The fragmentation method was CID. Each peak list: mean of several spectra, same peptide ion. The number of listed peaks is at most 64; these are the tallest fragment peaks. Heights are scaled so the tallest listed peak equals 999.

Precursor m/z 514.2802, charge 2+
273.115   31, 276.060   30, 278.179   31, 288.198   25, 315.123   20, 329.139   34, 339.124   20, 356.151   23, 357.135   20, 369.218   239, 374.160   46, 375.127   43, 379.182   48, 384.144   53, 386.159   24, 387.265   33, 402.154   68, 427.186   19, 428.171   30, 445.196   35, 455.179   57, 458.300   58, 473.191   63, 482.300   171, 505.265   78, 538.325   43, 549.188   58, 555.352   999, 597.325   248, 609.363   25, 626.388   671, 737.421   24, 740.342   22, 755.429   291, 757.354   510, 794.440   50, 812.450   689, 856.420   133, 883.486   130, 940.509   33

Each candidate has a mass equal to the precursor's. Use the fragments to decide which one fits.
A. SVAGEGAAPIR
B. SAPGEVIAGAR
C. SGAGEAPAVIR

C, sequence SGAGEAPAVIR. b and y ions with a match: 3 for A, 1 for B and 14 for C.

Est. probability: 0.99
Annotation: 288.198 = y2 +IR, 387.265 = y3 +V, 458.300 = y4 +A, 555.352 = y5 +P, 278.179 = y5(2+), 626.388 = y6 +A, 755.429 = y7 +E, 812.450 = y8 +G, 883.486 = y9 +A, 940.509 = y10 +G, 273.115 = b4, 402.154 = b5 +E, 473.191 = b6 +A, 740.342 = b9 +PAV, 538.325 = y5-NH3, 609.363 = y6-NH3, 737.421 = y7-H2O, 794.440 = y8-H2O, 384.144 = b5-H2O, 455.179 = b6-H2O, 374.160 = a5, 445.196 = a6, 505.265 = precursor-H2O(2+), 315.123 = internal GAGE, 329.139 = internal AGEA